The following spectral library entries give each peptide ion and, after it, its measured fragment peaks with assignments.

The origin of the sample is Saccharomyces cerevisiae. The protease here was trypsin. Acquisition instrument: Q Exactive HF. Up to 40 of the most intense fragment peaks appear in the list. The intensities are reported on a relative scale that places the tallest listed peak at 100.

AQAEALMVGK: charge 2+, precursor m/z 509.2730
618.364 ... 12 (y6)
547.327 ... 9 (y5)
516.249 ... 7
496.238 ... 11
440.251 ... 7
434.243 ... 26 (y4)
423.223 ... 9
403.164 ... 6
383.156 ... 26 (b4-NH3)
357.213 ... 16
314.171 ... 20 (EAL internal)
312.119 ... 12
303.203 ... 49 (y3)
296.159 ... 7 (EAL-H2O internal)
272.124 ... 61 (AEA internal)
271.141 ... 9 (b3)
245.132 ... 10 (LM internal)
233.165 ... 10
229.118 ... 8
213.627 ... 10
204.134 ... 63 (y2)
203.121 ... 9
200.103 ... 72 (b2)
186.123 ... 15 (y2-H2O)
183.076 ... 71 (b2-NH3)
173.092 ... 9
172.108 ... 6 (a2)
166.050 ... 38
155.081 ... 18
147.113 ... 27 (y1)
136.076 ... 11
129.102 ... 40 (y1-H2O)
120.081 ... 16
110.072 ... 11
104.053 ... 11 (M immonium)
102.055 ... 9 (E immonium)
89.071 ... 100
86.097 ... 85 (L/I immonium)
84.081 ... 28 (K-NH3 immonium)
72.081 ... 16 (V immonium)
P(correct): 99%

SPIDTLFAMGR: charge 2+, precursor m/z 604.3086
1177.745 ... 5
1023.528 ... 19 (y9)
910.448 ... 35 (y8)
795.415 ... 34 (y7)
782.162 ... 6
694.371 ... 8 (y6)
626.755 ... 5
581.286 ... 21 (y5)
463.291 ... 5
434.219 ... 5 (y4)
356.144 ... 7
346.680 ... 5
326.171 ... 7 (PID internal)
302.809 ... 19
244.166 ... 16
235.108 ... 7
224.387 ... 6
201.124 ... 6
191.339 ... 5
185.092 ... 24 (b2)
183.149 ... 23
175.120 ... 6 (y1)
162.709 ... 5
157.097 ... 36 (a2)
147.026 ... 5
146.486 ... 5
136.076 ... 19
120.081 ... 39 (F immonium)
107.412 ... 6
106.056 ... 5
101.071 ... 6
98.483 ... 6
94.237 ... 5
86.097 ... 100 (L/I immonium)
84.081 ... 5
P(correct): 99%

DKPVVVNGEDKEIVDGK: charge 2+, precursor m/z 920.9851
1402.728 ... 9 (y13 isotope)
1401.723 ... 9 (y13)
1302.654 ... 18 (y12)
1203.588 ... 31 (y11)
1099.528 ... 6
1090.547 ... 6
1068.536 ... 6
984.498 ... 9
903.470 ... 28 (y8)
886.427 ... 18
885.430 ... 17
788.449 ... 20 (y7)
786.363 ... 8
772.347 ... 9
673.276 ... 6
672.320 ... 6
660.352 ... 6 (y6)
656.252 ... 8
588.329 ... 11
531.313 ... 7 (y5)
418.228 ... 21 (y4)
407.230 ... 6
400.187 ... 7
395.264 ... 17 (PVVV internal)
353.217 ... 10
319.161 ... 30 (y3)
302.787 ... 13
296.196 ... 75 (PVV internal)
280.165 ... 9
256.165 ... 6
244.129 ... 20 (b2)
226.118 ... 32 (b2-H2O)
209.092 ... 21
204.134 ... 40 (y2)
197.128 ... 100
186.123 ... 10 (y2-H2O)
175.119 ... 7
169.133 ... 81
147.113 ... 22 (y1)
129.102 ... 67 (y1-H2O)
P(correct): 99%